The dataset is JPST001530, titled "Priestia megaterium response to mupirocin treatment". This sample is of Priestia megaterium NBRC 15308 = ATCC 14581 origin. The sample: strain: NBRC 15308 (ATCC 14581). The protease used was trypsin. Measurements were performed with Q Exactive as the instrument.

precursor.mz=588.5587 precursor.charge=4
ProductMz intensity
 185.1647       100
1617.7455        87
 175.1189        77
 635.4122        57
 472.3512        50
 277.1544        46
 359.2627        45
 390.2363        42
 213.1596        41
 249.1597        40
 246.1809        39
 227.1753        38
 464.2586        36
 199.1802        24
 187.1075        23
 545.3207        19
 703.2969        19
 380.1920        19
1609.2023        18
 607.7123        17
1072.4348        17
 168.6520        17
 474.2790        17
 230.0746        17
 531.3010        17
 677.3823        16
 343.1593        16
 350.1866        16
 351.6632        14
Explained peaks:
246.1809,y2
359.2627,y3
472.3512,y4
635.4122,y5
213.1596,b2
1617.7455,b14
185.1647,a2
199.1802,int(LL-CO)
227.1753,int(LL)
249.1597,int(YL-CO)
277.1544,int(YL)
380.1920,int(LEH)
390.2363,int(YLL)
Candidate: VLLEHEEDHLSAEDVYLLVK
Match confidence: highly likely, 90%
Alternative assignments: none found
PTMs: none
Intensity explained: 64%
Bonds covered: 6 of 19
Protein match: Ferric uptake regulation protein (fur, A0A0B6AE24)
Location: 29-48
Organism: Priestia megaterium
Precursor neutral mass: 2350.206 Da
Order not shown by the fragments: V1-L2, L3-D14, V19-K20